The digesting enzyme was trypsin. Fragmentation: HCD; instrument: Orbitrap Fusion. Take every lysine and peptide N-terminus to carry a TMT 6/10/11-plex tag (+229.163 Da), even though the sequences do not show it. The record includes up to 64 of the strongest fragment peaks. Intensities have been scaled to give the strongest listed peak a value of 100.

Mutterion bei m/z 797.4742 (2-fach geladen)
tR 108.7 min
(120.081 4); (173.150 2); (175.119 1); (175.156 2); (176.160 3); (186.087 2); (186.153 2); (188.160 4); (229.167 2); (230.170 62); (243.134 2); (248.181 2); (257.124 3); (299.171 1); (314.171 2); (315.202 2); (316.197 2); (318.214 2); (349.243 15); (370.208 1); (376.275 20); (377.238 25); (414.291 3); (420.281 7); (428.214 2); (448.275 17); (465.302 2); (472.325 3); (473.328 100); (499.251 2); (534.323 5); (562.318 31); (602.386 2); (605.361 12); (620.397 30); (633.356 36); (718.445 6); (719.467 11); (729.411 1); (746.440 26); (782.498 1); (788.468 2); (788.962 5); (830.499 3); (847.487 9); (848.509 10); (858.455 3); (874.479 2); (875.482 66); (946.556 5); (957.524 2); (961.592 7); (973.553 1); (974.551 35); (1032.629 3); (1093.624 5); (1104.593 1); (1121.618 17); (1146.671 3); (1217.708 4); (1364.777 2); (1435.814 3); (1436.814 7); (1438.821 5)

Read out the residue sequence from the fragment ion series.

The precursor sits at m/z 797.4742 with charge 2+, so the neutral mass is 1592.934 Da.

The y ions, taken from the C-terminus, build up from water plus a proton (19.018):
y1 376.275: +357.257 = K(+229.16)
y2 473.328: +97.053 = P
y3 620.397: +147.069 = F
y4 719.467: +99.070 = V
y5 848.509: +129.042 = E
y6 961.592: +113.083 = L/I
y7 1032.629: +71.037 = A
y8 1146.671: +114.042 = N
y9 1217.708: +71.037 = A
The whole peptide (MH+) lies 376.23 above the last y ion, matching F with the terminal +229.16

Reading from the N-terminal end, the b series starts at a proton (1.007):
b1 377.238: +376.231 = F with the terminal +229.16
b2 448.275: +71.037 = A
b3 562.318: +114.043 = N
b4 633.356: +71.038 = A
b5 746.440: +113.084 = L/I
b6 875.482: +129.042 = E
b7 974.551: +99.069 = V
b8 1121.618: +147.067 = F
The gap from the last b ion to the whole peptide (MH+, less water) is 454.31, which corresponds to possibly K(+229.16) + P (order not shown)

Match = FANALEVFPK, mass (calc.) = 1592.933 Da. Note that the steps do not separate L from I.

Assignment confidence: 0.99
Fragment matches:
120.081 imm F
186.087 internal AN
230.170 cleaved tag
243.134 internal LE
257.124 internal ANA
299.171 internal NAL
314.171 internal ALE
349.243 a1
370.208 internal ANAL
376.275 y1
377.238 b1
420.281 a2
428.214 internal NALE
448.275 b2
473.328 y2
534.323 a3
562.318 b3
602.386 y3-H2O
605.361 a4
620.397 y3
633.356 b4
718.445 a5
719.467 y4
729.411 b5-NH3
746.440 b5
788.468 prec-H2O²⁺
788.962 prec-NH3²⁺
830.499 y5-H2O
847.487 a6
848.509 y5
858.455 b6-NH3
875.482 b6
946.556 a7
957.524 b7-NH3
961.592 y6
974.551 b7
1032.629 y7
1093.624 a8
1104.593 b8-NH3
1121.618 b8
1146.671 y8
1217.708 y9